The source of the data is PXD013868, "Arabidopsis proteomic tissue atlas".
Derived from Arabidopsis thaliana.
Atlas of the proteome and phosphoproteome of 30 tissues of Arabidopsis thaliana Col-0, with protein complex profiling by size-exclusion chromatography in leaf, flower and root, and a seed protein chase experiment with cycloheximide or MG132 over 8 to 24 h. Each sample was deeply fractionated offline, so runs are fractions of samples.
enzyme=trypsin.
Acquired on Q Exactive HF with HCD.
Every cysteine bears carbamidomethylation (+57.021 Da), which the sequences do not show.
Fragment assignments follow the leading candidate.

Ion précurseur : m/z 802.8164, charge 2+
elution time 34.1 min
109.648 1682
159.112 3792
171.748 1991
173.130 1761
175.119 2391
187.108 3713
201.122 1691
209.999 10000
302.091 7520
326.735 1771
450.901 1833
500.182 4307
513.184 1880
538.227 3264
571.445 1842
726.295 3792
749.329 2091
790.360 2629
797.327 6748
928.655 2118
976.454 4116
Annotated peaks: 797.327 y7; 726.295 y6; 538.227 y4; 175.119 y1; 173.130 a2; 201.122 b2
Interpretation: ISSEDEM[+15.9949]AGMDM[+15.9949]TR (confidence 75%); else ISSEDEM[+15.9949]AGM[+15.9949]DMTR (confidence 10%)
The site of the modification is ambiguous.
From protein: Ammonium transporter 1 member 1 (AMT1-1, P54144)
Species: Arabidopsis thaliana